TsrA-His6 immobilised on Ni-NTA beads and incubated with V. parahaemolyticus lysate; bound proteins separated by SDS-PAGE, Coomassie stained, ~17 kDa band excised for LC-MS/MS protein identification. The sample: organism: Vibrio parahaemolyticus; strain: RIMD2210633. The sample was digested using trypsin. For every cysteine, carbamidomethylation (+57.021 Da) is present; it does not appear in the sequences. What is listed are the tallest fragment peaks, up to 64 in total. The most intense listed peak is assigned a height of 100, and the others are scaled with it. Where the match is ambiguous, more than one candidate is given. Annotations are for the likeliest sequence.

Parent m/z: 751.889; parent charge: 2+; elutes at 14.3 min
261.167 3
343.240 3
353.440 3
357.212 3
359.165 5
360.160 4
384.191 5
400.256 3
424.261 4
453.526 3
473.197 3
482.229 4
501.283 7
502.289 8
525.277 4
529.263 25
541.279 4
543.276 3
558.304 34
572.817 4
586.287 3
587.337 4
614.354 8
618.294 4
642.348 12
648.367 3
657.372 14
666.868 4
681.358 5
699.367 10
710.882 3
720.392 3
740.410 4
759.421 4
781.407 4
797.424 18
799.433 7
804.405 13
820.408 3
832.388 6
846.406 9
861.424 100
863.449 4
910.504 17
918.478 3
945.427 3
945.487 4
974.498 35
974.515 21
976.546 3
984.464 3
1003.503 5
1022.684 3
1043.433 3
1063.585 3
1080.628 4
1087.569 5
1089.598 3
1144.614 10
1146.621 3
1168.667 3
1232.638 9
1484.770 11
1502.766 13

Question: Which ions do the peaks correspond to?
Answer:
m/z 861.424: y8
m/z 558.304: y5
m/z 529.263: b6
m/z 974.515: y9
m/z 797.424: y8-CH4SO
m/z 657.372: y6
m/z 1502.766: precursor
m/z 804.405: y7
m/z 642.348: b7
m/z 1144.614: y11
m/z 699.367: b8
m/z 846.406: b9
m/z 614.354: a7
m/z 501.283: y4
m/z 681.358: b8-H2O
m/z 384.191: internal GPQT
m/z 945.487: b10
m/z 740.410: y7-CH4SO
m/z 572.817: y11 2+
m/z 541.279: y5-NH3
m/z 357.212: internal VSGL

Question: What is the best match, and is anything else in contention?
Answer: GDVSGLIGM[+15.9949]VGPQTR (prob. 99%)

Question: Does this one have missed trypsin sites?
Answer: No, none.